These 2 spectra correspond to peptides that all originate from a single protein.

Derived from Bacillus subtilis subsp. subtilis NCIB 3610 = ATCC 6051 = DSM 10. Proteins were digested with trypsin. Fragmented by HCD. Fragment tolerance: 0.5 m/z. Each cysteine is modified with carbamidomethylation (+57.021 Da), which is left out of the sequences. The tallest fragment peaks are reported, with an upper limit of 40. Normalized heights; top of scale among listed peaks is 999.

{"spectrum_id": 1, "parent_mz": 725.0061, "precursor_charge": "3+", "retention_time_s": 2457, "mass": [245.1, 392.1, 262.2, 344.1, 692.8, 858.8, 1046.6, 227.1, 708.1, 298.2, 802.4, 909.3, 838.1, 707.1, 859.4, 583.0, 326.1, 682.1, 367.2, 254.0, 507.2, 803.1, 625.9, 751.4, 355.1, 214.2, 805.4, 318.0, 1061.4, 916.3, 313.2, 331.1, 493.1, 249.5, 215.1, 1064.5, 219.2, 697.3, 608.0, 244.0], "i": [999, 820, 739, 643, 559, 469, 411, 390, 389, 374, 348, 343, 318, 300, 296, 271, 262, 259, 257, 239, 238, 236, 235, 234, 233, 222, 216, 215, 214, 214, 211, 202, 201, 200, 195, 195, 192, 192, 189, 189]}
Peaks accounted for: 245.1 = b2 | 254.0 = y4(2+) | 318.0 = y2-NH3 | 326.1 = b3-H2O | 344.1 = b3 | 392.1 = y3 | 507.2 = y4 | 682.1 = y18(3+) | 751.4 = y6 | 802.4 = y14(2+) | 838.1 = y7 | 858.8 = y15(2+) | 909.3 = y8 | 1046.6 = y9
Suggested sequence: EDVILSDQLNHASMIDGCR (high)

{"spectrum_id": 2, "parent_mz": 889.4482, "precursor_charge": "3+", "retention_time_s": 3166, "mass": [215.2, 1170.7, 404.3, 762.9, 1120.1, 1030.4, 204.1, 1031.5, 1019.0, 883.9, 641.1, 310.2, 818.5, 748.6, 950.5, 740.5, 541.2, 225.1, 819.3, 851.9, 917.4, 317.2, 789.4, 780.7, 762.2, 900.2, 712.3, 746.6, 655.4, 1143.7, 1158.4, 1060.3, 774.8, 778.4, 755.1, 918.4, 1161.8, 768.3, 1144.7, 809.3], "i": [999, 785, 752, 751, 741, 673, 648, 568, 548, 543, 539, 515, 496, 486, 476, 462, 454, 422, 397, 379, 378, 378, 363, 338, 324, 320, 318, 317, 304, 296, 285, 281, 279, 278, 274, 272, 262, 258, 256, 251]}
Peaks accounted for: 204.1 = y2 | 215.2 = b2 | 310.2 = b3-H2O | 317.2 = y3 | 404.3 = y4 | 541.2 = y5 | 755.1 = y13(2+) | 762.2 = b14(2+) | 768.3 = b7 | 778.4 = b21-H2O(3+) or b21-NH3(3+) | 780.7 = y21(3+) | 789.4 = y7 | 851.9 = y23(3+) | 917.4 = y8 | 918.4 = y8 isotope | 950.5 = y17(2+) | 1019.0 = y18(2+) | 1030.4 = y9 | 1143.7 = y10 | 1144.7 = y10 isotope | 1158.4 = b11 | 1161.8 = y21-NH3(2+)
Suggested sequence: ITITSDHSMGDIDHLLQTFHSIGK (high)

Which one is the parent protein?
8-amino-7-oxononanoate synthase 2 (bioF, P53556).

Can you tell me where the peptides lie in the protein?
EDVILSDQLNHASMIDGCR (123-141), ITITSDHSMGDIDHLLQTFHSIGK (361-384).

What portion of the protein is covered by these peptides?
The sequence coverage is 43 of 389 residues, equal to 11%.